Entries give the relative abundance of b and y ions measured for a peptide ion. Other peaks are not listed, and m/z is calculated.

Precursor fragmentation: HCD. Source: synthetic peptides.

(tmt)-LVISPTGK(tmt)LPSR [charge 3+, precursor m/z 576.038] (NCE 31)
Mz 175.119 Int 41 (y1)
Mz 262.151 Int 1 (y2)
Mz 343.254 Int 52 (b1)
Mz 359.204 Int 19 (y3)
Mz 415.276 Int 3 (y5++)
Mz 442.323 Int 40 (b2)
Mz 443.787 Int 7 (y6++)
Mz 472.288 Int 6 (y4)
Mz 494.311 Int 1 (y7++)
Mz 542.837 Int 35 (y8++)
Mz 555.407 Int 29 (b3)
Mz 586.353 Int 40 (y9++)
Mz 627.913 Int 39 (b8++)
Mz 642.439 Int 37 (b4)
Mz 642.896 Int 55 (y10++)
Mz 684.455 Int 86 (b9++)
Mz 692.430 Int 100 (y11++)
Mz 776.497 Int 54 (b11++)
Mz 840.539 Int 2 (b6)
Mz 886.567 Int 5 (y6)
Mz 987.615 Int 3 (y7)
Mz 1084.668 Int 16 (y8)
Mz 1171.700 Int 14 (y9)
Mz 1284.784 Int 4 (y10)
Mz 1383.852 Int 2 (y11)

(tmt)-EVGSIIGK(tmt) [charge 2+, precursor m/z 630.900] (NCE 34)
Mz 359.213 Int 100 (b1)
Mz 376.276 Int 21 (y1)
Mz 433.297 Int 71 (y2)
Mz 458.281 Int 56 (b2)
Mz 515.303 Int 21 (b3)
Mz 546.381 Int 57 (y3)
Mz 602.335 Int 39 (b4)
Mz 659.465 Int 20 (y4)
Mz 715.419 Int 46 (b5)
Mz 746.497 Int 16 (y5)
Mz 803.519 Int 67 (y6)
Mz 828.503 Int 38 (b6)
Mz 885.524 Int 12 (b7)
Mz 902.587 Int 49 (y7)

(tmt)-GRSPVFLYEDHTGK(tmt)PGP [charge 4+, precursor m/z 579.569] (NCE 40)
Mz 116.071 Int 12 (y1)
Mz 173.092 Int 22 (y2)
Mz 222.150 Int 7 (b2++)
Mz 265.666 Int 2 (b3++)
Mz 270.145 Int 32 (y3)
Mz 363.727 Int 9 (b5++)
Mz 437.261 Int 13 (b6++)
Mz 443.293 Int 4 (b2)
Mz 461.769 Int 3 (y7++)
Mz 493.803 Int 21 (b7++)
Mz 510.935 Int 9 (b11+++)
Mz 544.617 Int 4 (b12+++)
Mz 563.625 Int 2 (b13+++)
Mz 575.335 Int 22 (b8++)
Mz 627.403 Int 4 (y4)
Mz 639.856 Int 19 (b9++)
Mz 677.028 Int 4 (y16+++)
Mz 682.711 Int 7 (b14+++)
Mz 684.424 Int 15 (y5)
Mz 697.369 Int 100 (b10++)
Mz 726.446 Int 8 (b5)
Mz 765.899 Int 4 (b11++)
Mz 785.472 Int 10 (y6)
Mz 844.946 Int 3 (y13++)
Mz 873.514 Int 5 (b6)
Mz 986.598 Int 3 (b7)
Mz 1393.731 Int 4 (b10)

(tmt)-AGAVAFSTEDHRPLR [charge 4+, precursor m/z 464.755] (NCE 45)
Mz 120.081 Int 91 (imm(F))
Mz 175.119 Int 35 (y1)
Mz 271.182 Int 4 (y4++)
Mz 288.203 Int 2 (y2)
Mz 301.207 Int 14 (b1)
Mz 339.712 Int 53 (y5++)
Mz 358.229 Int 45 (b2)
Mz 385.256 Int 32 (y3)
Mz 397.225 Int 1 (y6++)
Mz 429.266 Int 100 (b3)
Mz 461.746 Int 1 (y7++)
Mz 512.270 Int 3 (y8++)
Mz 528.334 Int 44 (b4)
Mz 541.357 Int 1 (y4)
Mz 555.786 Int 4 (y9++)
Mz 599.371 Int 15 (b5)
Mz 629.320 Int 1 (y10++)
Mz 678.416 Int 2 (y5)

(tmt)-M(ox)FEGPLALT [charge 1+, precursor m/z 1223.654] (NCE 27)
Mz 377.206 Int 11 (b1)
Mz 514.324 Int 3 (y5)
Mz 524.274 Int 11 (b2)
Mz 571.345 Int 2 (y6)
Mz 653.317 Int 45 (b3)
Mz 700.388 Int 2 (y7)
Mz 710.338 Int 25 (b4)
Mz 807.391 Int 2 (b5)
Mz 847.456 Int 6 (y8)
Mz 920.475 Int 34 (b6)
Mz 991.512 Int 76 (b7)
Mz 1104.596 Int 100 (b8)

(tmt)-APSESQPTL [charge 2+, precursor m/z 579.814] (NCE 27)
Mz 233.150 Int 5 (y2)
Mz 301.207 Int 4 (b1)
Mz 330.202 Int 68 (y3)
Mz 485.292 Int 1 (b3)
Mz 614.335 Int 12 (b4)
Mz 701.367 Int 8 (b5)
Mz 829.425 Int 100 (b6)

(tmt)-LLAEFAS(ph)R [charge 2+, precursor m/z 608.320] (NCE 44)
Mz 175.119 Int 40 (y1)
Mz 343.254 Int 94 (b1)
Mz 456.338 Int 57 (b2)
Mz 527.375 Int 69 (b3)
Mz 656.418 Int 100 (b4)
Mz 803.486 Int 15 (b5)

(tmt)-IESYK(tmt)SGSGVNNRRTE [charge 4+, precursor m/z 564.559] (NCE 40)
Mz 148.060 Int 9 (y1)
Mz 249.108 Int 6 (y2)
Mz 281.159 Int 3 (y4++)
Mz 338.180 Int 6 (y5++)
Mz 343.254 Int 24 (b1)
Mz 405.209 Int 15 (y3)
Mz 472.297 Int 29 (b2)
Mz 511.948 Int 1 (y12+++)
Mz 540.329 Int 66 (b5++)
Mz 545.273 Int 9 (y10++)
Mz 559.329 Int 43 (b3)
Mz 566.302 Int 3 (y13+++)
Mz 583.845 Int 16 (b6++)
Mz 588.789 Int 12 (y11++)
Mz 595.313 Int 28 (y14+++)
Mz 612.355 Int 35 (b7++)
Mz 617.676 Int 9 (b13+++)
Mz 638.327 Int 26 (y15+++)
Mz 655.871 Int 28 (b8++)
Mz 684.382 Int 100 (b9++)
Mz 722.392 Int 12 (b4)
Mz 733.916 Int 10 (b10++)
Mz 892.466 Int 4 (y14++)
Mz 956.987 Int 7 (y15++)

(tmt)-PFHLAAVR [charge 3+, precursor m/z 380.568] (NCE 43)
Mz 175.119 Int 87 (y1)
Mz 274.187 Int 6 (y2)
Mz 306.179 Int 13 (b3++)
Mz 327.223 Int 10 (b1)
Mz 345.224 Int 19 (y3)
Mz 416.262 Int 58 (y4)
Mz 474.291 Int 100 (b2)
Mz 529.346 Int 23 (y5)
Mz 611.350 Int 10 (b3)

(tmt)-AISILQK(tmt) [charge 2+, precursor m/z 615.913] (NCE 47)
Mz 301.207 Int 100 (b1)
Mz 376.276 Int 35 (y1)
Mz 414.291 Int 47 (b2)
Mz 501.323 Int 85 (b3)
Mz 504.334 Int 21 (y2)
Mz 614.407 Int 24 (b4)
Mz 617.418 Int 18 (y3)
Mz 727.492 Int 11 (b5)
Mz 730.502 Int 6 (y4)
Mz 817.534 Int 6 (y5)
Mz 855.550 Int 3 (b6)
Mz 930.619 Int 3 (y6)

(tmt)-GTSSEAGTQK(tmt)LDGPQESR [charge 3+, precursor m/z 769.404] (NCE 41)
Mz 175.119 Int 12 (y1)
Mz 262.151 Int 26 (y2)
Mz 287.192 Int 5 (b1)
Mz 388.239 Int 4 (b2)
Mz 391.194 Int 2 (y3)
Mz 475.271 Int 4 (b3)
Mz 562.303 Int 5 (b4)
Mz 616.305 Int 4 (y5)
Mz 629.851 Int 2 (y9++)
Mz 673.326 Int 100 (y6)
Mz 691.346 Int 16 (b5)
Mz 703.388 Int 11 (b10++)
Mz 759.930 Int 5 (b11++)
Mz 762.383 Int 8 (b6)
Mz 772.915 Int 1 (y12++)
Mz 788.353 Int 6 (y7)
Mz 808.434 Int 7 (y13++)
Mz 817.443 Int 40 (b12++)
Mz 819.405 Int 7 (b7)
Mz 845.954 Int 7 (b13++)
Mz 901.437 Int 4 (y8)
Mz 920.452 Int 3 (b8)
Mz 958.510 Int 2 (b15++)
Mz 959.987 Int 1 (y16++)
Mz 1023.031 Int 2 (b16++)
Mz 1048.511 Int 4 (b9)
Mz 1066.547 Int 7 (b17++)

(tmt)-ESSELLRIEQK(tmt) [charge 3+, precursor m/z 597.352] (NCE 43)
Mz 359.213 Int 31 (b1)
Mz 376.276 Int 47 (y1)
Mz 446.245 Int 14 (b2)
Mz 451.785 Int 4 (y5++)
Mz 504.334 Int 40 (y2)
Mz 508.327 Int 2 (y6++)
Mz 522.798 Int 19 (b7++)
Mz 533.277 Int 21 (b3)
Mz 564.869 Int 18 (y7++)
Mz 629.390 Int 3 (y8++)
Mz 633.377 Int 39 (y3)
Mz 643.861 Int 13 (b9++)
Mz 662.319 Int 100 (b4)
Mz 672.906 Int 3 (y9++)
Mz 707.891 Int 5 (b10++)
Mz 716.422 Int 20 (y10++)
Mz 746.461 Int 27 (y4)
Mz 775.404 Int 59 (b5)
Mz 888.488 Int 14 (b6)